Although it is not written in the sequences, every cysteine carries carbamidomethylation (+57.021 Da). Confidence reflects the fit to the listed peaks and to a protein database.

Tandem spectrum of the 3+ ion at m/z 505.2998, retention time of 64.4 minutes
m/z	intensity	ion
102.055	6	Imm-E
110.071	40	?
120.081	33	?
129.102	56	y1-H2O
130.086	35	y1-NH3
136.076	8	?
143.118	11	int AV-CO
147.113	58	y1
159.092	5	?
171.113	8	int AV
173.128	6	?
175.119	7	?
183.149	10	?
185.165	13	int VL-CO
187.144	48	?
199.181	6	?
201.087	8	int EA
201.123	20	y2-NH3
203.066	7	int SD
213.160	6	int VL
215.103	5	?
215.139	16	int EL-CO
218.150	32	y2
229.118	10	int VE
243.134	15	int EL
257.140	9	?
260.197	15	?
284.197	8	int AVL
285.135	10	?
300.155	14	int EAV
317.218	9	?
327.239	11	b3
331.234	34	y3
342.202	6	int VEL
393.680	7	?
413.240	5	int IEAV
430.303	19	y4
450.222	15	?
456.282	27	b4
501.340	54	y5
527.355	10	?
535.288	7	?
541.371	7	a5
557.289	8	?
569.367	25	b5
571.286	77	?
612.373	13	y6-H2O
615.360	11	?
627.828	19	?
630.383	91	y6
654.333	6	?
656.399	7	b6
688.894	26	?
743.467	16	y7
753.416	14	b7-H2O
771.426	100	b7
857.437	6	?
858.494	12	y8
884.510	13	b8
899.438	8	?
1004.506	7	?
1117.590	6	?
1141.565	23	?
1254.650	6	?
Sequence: KVVELSDIEAVLAK
Assignment confidence: secure
Mods: none
Mass error: +0.8 ppm
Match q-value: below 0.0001
Observed mass: 1512.878 Da

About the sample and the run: The study covers Sulfurospirillum multivorans and Sulfurospirillum cavolei NBRC 109482. Conditions of this sample: material: cells; extract: crude extract, short SDS gel cleanup. The enzyme used for digestion was trypsin. Data were collected with HCD fragmentation on Orbitrap Fusion.